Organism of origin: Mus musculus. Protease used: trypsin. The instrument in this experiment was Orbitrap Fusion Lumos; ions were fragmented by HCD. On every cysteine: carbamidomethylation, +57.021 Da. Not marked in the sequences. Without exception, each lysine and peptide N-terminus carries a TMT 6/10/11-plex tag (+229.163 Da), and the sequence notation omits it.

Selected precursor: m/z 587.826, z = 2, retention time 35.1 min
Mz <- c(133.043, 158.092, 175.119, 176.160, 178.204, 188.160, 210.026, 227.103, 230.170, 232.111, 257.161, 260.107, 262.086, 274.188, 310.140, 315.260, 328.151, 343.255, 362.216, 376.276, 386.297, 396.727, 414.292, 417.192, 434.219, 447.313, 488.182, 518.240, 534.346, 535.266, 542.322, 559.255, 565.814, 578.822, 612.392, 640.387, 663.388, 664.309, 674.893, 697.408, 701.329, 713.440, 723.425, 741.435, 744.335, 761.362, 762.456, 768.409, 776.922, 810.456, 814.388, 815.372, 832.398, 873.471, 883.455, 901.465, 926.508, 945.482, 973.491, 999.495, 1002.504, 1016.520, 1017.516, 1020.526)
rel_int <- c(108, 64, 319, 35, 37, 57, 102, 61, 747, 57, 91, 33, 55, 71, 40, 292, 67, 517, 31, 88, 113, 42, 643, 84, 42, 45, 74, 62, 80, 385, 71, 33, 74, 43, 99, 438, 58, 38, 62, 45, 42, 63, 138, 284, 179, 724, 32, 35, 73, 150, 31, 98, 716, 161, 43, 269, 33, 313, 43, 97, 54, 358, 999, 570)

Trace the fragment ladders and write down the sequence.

The neutral mass is 1173.637 Da for the 2+ precursor at m/z 587.826.

y series, reading in from the C-terminus, initial value water plus a proton (19.018):
y1 175.119: +156.101 = R
y2 274.188: +99.069 = V
y3 434.219: +160.031 = C(+57.02)
y4 535.266: +101.047 = T
y5 664.309: +129.043 = E
y6 761.362: +97.053 = P
y7 832.398: +71.036 = A
Intact peptide (MH+) less the final y ion: 342.25 = L/I with the terminal +229.16

b series, read from the N-terminus, beginning at a proton (1.007):
b1 343.255: +342.248 = L/I with the terminal +229.16
b2 414.292: +71.037 = A
b4 640.387: +226.095 = a gap, perhaps E + P
b5 741.435: +101.048 = T
b6 901.465: +160.030 = C(+57.02)
From the last b ion to the whole peptide (MH+, less water): 255.17 = a gap, perhaps R + V

With a calculated mass of 1173.638 Da, LAPETCVR is the matched peptide. These steps cannot tell L from I.

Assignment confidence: 99%
Peaks accounted for: 175.119 [y1] | 274.188 [y2] | 434.219 [y3] | 535.266 [y4] | 664.309 [y5] | 761.362 [y6] | 832.398 [y7] | 343.255 [b1] | 414.292 [b2] | 640.387 [b4] | 741.435 [b5] | 901.465 [b6] | 158.092 [y1-17] | 257.161 [y2-17] | 417.192 [y3-17] | 518.240 [y4-17] | 744.335 [y6-17] | 814.388 [y7-18] | 815.372 [y7-17] | 723.425 [b5-18] | 883.455 [b6-18] | 315.260 [a1] | 386.297 [a2] | 612.392 [a4] | 713.440 [a5] | 873.471 [a6] | 578.822 [precursor-18^2] | 227.103 [int. PE] | 232.111 [int. CV-28] | 260.107 [int. CV] | 262.086 [int. TC] | 310.140 [int. PET-18] | 328.151 [int. PET] | 488.182 [int. PETC] | 133.043 [imm. C(cam)] | 230.170 [whole tag]